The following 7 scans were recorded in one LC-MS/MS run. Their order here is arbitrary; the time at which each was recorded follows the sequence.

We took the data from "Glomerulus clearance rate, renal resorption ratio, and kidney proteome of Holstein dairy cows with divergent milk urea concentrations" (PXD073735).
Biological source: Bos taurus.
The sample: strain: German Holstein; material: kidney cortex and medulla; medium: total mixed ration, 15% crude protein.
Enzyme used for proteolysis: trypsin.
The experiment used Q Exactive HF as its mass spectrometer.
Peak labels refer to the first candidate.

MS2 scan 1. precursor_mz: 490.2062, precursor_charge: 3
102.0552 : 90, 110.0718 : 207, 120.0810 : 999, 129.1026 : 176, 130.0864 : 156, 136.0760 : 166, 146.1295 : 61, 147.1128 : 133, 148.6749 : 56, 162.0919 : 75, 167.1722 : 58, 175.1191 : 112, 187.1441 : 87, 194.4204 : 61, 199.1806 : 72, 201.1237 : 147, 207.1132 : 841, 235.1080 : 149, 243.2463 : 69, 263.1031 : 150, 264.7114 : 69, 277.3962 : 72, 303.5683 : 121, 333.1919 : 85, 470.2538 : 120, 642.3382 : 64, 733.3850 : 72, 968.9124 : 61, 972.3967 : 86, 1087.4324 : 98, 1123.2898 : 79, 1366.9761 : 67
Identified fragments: 102.0552 Imm-E; 110.0718 Imm-H; 120.0810 Imm-F; 129.1026 y1-H2O; 130.0864 y1-NH3; 147.1128 y1; 207.1132 a2; 235.1080 b2; 263.1031 int FD; 333.1919 y2; 470.2538 y3; 972.3967 y7; 1087.4324 y8
ID: SFFDEEEDHWK
Chance of being right: 99%
Other contenders: none found
Elution time: 57.0 minutes

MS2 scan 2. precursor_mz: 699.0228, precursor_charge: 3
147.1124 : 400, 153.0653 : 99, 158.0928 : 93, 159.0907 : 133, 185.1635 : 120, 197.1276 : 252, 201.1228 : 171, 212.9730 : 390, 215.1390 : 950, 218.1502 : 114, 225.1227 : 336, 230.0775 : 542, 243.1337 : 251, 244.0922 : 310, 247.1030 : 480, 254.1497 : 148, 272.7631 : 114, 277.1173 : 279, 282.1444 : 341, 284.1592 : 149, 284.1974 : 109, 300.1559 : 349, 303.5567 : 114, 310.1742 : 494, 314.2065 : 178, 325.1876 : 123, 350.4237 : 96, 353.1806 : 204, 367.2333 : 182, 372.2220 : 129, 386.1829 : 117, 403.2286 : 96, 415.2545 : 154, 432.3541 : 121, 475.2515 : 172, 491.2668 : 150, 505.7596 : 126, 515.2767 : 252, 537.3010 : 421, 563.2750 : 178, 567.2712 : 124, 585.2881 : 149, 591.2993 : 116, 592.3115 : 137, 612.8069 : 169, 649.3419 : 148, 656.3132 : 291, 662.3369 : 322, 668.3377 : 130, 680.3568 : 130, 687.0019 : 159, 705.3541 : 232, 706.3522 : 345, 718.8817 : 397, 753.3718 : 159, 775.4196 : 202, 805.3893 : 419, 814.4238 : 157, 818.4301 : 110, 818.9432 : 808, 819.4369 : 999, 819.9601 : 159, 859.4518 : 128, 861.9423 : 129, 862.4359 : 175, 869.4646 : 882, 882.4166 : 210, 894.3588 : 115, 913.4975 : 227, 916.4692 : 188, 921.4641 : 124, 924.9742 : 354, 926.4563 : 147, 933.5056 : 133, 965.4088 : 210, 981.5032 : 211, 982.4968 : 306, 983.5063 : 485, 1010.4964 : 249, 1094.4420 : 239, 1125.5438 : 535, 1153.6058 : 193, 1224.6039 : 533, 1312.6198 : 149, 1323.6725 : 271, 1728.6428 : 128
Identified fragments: 147.1124 y1; 230.0775 b3; 310.1742 y2; 314.2065 int SLL; 415.2545 int TSLL; 505.7596 y8^2; 537.3010 y4; 563.2750 y9^2; 612.8069 y10^2; 662.3369 y11^2; 718.8817 y12^2; 753.3718 y6; 775.4196 y13^2; 818.9432 y14^2; 869.4646 y15^2; 882.4166 y7; 924.9742 y16-NH3^2; 933.5056 y16^2; 982.4968 y17-NH3^2; 1010.4964 y8; 1125.5438 y9; 1224.6039 y10; 1323.6725 y11
ID: GGDQTSLLVVDKETDNIYK
Chance of being right: 99%
Other contenders: none found
Elution time: 55.6 minutes

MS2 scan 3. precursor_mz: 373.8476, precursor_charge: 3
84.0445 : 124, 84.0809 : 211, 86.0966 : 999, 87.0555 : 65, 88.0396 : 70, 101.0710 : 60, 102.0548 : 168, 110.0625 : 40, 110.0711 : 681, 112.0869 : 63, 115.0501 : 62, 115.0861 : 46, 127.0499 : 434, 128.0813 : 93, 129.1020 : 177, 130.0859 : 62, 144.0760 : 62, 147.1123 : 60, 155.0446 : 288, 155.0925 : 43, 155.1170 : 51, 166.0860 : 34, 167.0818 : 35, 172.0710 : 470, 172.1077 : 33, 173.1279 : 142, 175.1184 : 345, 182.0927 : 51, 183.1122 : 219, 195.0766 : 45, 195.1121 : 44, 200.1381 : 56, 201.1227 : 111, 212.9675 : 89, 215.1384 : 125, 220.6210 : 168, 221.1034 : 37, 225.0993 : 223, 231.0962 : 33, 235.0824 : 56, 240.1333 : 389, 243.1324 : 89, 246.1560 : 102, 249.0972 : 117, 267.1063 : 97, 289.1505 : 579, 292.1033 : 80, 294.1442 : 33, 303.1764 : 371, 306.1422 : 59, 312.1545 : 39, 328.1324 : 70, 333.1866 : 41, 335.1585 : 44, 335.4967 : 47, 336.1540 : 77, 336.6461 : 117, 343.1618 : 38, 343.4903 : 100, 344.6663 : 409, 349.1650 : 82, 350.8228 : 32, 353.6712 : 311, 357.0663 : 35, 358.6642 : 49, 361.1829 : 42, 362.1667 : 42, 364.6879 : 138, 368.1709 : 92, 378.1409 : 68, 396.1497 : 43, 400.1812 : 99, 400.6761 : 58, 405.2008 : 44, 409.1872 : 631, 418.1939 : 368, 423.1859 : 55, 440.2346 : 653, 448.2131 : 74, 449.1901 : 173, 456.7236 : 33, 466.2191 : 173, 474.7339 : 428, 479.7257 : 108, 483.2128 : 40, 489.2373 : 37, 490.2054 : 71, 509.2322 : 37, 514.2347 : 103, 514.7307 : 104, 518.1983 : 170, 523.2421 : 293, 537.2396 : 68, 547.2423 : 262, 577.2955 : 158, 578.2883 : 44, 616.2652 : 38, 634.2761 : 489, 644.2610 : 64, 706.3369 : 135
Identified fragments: 84.0445 Imm-E-H2O; 86.0966 Imm-L/I; 87.0555 Imm-N; 101.0710 Imm-Q; 102.0548 Imm-E; 110.0711 Imm-H; 112.0869 Imm-R-NH3; 144.0760 a2; 155.0446 b2-NH3; 172.0710 b2; 175.1184 y1; 215.1384 int LE-CO; 220.6210 y3^2; 243.1324 int LE; 249.0972 int EH-H2O; 267.1063 int EH; 289.1505 y4^2; 303.1764 y2; 344.6663 y5-H2O^2; 353.6712 y5^2; 368.1709 precursor-NH3^3; 378.1409 int EEH-H2O; 396.1497 int EEH; 418.1939 y6^2; 440.2346 y3; 466.2191 y7-NH3^2; 474.7339 y7^2; 509.2322 int LEEH; 523.2421 y8-NH3^2; 577.2955 y4; 706.3369 y5
ID: GNLEEHHQR
Chance of being right: 99%
Other contenders: none found
Elution time: 8.0 minutes

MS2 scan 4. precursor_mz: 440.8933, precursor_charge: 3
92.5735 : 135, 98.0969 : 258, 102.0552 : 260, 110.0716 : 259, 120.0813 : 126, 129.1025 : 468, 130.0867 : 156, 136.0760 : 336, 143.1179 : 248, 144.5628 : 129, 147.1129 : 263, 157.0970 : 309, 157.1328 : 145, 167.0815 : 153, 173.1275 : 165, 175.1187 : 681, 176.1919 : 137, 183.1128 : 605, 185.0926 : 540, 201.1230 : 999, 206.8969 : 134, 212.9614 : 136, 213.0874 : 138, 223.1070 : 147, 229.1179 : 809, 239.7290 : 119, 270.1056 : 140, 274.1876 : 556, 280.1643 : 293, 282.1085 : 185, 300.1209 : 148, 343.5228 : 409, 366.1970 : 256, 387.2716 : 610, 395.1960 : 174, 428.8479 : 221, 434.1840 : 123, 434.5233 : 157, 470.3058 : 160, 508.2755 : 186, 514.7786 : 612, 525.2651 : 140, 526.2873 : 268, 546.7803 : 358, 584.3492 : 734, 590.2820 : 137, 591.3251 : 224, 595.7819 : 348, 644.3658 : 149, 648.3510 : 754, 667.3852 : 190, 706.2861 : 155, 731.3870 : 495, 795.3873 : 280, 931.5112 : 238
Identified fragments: 175.1187 y1; 201.1230 a2; 229.1179 b2; 274.1876 y2; 282.1085 int DPS-H2O; 300.1209 int DPS; 387.2716 y3; 395.1960 b4-H2O; 470.3058 y4-CH4SO; 508.2755 b5-H2O; 514.7786 y10-CH4SO^2; 526.2873 b5; 546.7803 y10^2; 584.3492 y6-CH4SO; 591.3251 y5; 595.7819 y11-NH3^2; 648.3510 y6; 731.3870 y7-CH4SO; 795.3873 y7
ID: IDPSIM[Oxidation]GGM[Oxidation]IVR
Chance of being right: 99%
Other contenders: none found
Elution time: 43.4 minutes

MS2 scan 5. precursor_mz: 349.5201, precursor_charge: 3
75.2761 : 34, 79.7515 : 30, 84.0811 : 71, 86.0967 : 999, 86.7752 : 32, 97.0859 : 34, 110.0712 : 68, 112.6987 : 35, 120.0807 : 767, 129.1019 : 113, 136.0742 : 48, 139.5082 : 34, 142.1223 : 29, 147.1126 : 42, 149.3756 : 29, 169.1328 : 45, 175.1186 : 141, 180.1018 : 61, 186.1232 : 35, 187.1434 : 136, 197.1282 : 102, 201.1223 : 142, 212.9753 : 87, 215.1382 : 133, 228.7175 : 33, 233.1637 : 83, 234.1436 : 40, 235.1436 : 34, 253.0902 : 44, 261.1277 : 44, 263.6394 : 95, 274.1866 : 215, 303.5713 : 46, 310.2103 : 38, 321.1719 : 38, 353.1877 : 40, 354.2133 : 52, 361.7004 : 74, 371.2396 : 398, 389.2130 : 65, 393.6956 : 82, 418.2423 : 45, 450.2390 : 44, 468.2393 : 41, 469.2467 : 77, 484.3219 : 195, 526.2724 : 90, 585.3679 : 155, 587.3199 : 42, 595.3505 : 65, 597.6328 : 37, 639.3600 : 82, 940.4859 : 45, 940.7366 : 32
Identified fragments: 86.0967 Imm-L/I; 110.0712 Imm-H; 120.0807 Imm-F; 175.1186 y1; 233.1637 a2; 253.0902 int HD; 261.1277 int IM[Oxidation]; 263.6394 y4^2; 274.1866 y2; 361.7004 y6-CH4SO^2; 389.2130 y3; 393.6956 y6^2; 418.2423 y7-CH4SO^2; 450.2390 y7^2; 526.2724 y4; 639.3600 y5
ID: FIM[Oxidation]LHDVR
Chance of being right: 99%
Other contenders: none found
Elution time: 36.5 minutes

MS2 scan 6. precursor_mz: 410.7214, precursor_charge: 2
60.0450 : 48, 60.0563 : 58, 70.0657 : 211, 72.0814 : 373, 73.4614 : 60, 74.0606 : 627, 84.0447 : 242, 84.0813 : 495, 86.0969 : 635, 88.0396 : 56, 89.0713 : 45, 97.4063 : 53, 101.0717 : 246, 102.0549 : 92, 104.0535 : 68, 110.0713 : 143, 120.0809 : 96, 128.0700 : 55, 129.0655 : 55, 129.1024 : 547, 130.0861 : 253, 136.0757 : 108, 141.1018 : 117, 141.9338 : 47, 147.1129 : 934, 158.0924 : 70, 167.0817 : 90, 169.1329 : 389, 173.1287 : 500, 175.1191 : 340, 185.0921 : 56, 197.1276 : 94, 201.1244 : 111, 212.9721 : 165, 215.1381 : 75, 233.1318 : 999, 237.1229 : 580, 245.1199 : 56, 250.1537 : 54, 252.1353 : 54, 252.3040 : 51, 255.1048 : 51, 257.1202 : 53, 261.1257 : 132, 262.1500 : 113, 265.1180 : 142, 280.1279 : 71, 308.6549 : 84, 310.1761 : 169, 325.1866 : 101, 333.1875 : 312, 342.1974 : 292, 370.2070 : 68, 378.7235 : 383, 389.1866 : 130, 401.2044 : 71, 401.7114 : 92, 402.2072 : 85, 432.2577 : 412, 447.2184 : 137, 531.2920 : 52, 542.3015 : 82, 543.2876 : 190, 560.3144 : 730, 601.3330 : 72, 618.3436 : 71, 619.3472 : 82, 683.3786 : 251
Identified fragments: 60.0450 Imm-S; 72.0814 Imm-V; 84.0447 Imm-Q-NH3; 86.0969 Imm-L/I; 101.0717 Imm-Q; 104.0535 Imm-M; 158.0924 y1-NH3; 175.1191 y1; 197.1276 b2-CH4SO; 233.1318 a2; 245.1199 y2-NH3; 261.1257 b2; 262.1500 y2; 325.1866 b3-CH4SO; 333.1875 y3; 378.7235 precursor-CH4SO^2; 389.1866 b3; 401.7114 precursor-H2O^2; 402.2072 precursor-NH3^2; 432.2577 y4; 542.3015 y5-H2O; 543.2876 y5-NH3; 560.3144 y5
ID: M[Oxidation]IQVASR
Chance of being right: 90%
Other contenders: M[Oxidation]LQVASR (5%)
These differ only by I and L, which have the same mass.
Elution time: 16.7 minutes

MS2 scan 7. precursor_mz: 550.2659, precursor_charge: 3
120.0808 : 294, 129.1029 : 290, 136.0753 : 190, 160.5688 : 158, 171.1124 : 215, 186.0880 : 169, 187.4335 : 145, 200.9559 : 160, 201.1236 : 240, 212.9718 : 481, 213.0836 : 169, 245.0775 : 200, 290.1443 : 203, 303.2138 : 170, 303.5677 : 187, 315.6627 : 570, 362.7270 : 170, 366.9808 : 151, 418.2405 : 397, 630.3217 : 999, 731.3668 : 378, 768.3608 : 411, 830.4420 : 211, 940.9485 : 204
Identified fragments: 120.0808 Imm-F; 129.1029 y1-H2O; 171.1124 b2; 186.0880 int GQ; 201.1236 int VT; 245.0775 int DE; 303.2138 y2; 315.6627 y5^2; 418.2405 y3; 630.3217 y5; 731.3668 y6; 768.3608 y13^2; 830.4420 y7
ID: LGQEFDEVTPDDRK
Chance of being right: 99%
Other contenders: none found
Elution time: 38.5 minutes